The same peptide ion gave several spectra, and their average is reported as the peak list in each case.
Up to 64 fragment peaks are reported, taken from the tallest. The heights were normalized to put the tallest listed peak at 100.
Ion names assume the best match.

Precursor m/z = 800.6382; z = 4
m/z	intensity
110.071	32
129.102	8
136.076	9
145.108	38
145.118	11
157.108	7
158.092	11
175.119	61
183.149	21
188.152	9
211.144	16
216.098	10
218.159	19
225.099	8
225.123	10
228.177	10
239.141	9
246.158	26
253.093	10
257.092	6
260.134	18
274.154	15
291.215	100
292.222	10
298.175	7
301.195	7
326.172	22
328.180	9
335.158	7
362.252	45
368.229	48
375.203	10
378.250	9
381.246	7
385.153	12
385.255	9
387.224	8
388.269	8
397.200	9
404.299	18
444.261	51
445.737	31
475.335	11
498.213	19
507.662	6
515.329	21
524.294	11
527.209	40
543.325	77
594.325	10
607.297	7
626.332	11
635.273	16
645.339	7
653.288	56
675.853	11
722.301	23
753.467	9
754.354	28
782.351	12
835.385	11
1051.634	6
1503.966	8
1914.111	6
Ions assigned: y1 +R = 175.12 | y2 +C[+57.0215] = 335.16 | y3 +Y = 498.21 | y4 +H = 635.27 | y5 +S = 722.30 | y6 +L = 835.39 | b1 +[+144.1021]-E = 274.15 | b3 +LG = 444.26 | b4 +V = 543.33 | b6 +PI = 753.47 | b10^2 = 626.33 | y1-H2O = 157.11 | y1-NH3 = 158.09 | a1 = 246.16 | a4 = 515.33 | internal-TGG = 216.10 | immonium H = 110.07 | immonium Y = 136.08 | cleaved tag = 145.11
Candidate: [+144.1021]-ELGVPIVM[+15.9949]HDYLTGGFTAN[+0.9840]TSLSHYC[+57.0215]R, 90%
Elemental formula: C138[13C]3H215N36[15N]O44S2
Calculated mass: 3198.5236 Da
Share of listed intensity explained: 38%
Bonds covered: 11 of 26
Species: Arabidopsis thaliana
Residues whose order the peaks leave open: L2-G3, P5-I6, V7-D10, Y11-S21

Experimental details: The sample originates from Arabidopsis thaliana. Ion dissociation was performed by HCD.